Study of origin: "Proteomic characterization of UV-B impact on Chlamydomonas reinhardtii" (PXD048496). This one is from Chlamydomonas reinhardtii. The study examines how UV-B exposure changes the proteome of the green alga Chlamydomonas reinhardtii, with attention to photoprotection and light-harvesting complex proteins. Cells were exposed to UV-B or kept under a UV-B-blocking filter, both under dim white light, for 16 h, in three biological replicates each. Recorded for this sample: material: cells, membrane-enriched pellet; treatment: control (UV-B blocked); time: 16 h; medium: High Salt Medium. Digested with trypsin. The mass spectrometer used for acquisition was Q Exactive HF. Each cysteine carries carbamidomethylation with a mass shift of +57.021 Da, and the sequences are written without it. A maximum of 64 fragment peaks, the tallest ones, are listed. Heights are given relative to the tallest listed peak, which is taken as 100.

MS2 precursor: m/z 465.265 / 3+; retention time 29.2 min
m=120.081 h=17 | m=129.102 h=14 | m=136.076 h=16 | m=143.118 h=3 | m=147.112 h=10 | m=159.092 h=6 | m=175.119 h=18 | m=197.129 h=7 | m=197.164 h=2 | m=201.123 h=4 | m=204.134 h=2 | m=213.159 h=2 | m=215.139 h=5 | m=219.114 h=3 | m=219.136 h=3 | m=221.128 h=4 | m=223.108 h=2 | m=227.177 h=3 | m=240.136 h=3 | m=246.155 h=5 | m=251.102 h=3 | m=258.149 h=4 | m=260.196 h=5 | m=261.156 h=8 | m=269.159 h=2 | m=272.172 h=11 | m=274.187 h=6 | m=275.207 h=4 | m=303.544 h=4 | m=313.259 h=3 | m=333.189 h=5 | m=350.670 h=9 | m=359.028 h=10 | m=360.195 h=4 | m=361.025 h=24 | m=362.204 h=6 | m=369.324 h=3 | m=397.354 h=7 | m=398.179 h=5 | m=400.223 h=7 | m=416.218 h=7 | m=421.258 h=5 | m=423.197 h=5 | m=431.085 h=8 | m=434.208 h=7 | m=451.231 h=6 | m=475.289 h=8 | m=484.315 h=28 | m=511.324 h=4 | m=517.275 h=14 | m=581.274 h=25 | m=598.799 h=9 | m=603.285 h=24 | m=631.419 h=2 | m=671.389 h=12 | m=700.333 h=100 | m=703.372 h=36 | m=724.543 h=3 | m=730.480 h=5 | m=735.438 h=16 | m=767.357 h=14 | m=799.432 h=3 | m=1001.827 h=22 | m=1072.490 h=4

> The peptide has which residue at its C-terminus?
Residue: arginine (R).

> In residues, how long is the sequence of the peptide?
Residues: 12.

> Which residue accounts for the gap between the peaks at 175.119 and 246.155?
Spacing 71.036 -> alanine (A), residue mass 71.037.

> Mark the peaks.
y1 +R 175.12
y2 +A 246.16
y3 +N 360.20
y5 +NE 603.29
y6 +P 700.33
y6^2 350.67
b4 484.32

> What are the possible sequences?
KIEIPLPNENAR - 0.99

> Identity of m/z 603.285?
For m/z 603.285, the assignment is y5: the last 5 residues (NENAR), charge 1+.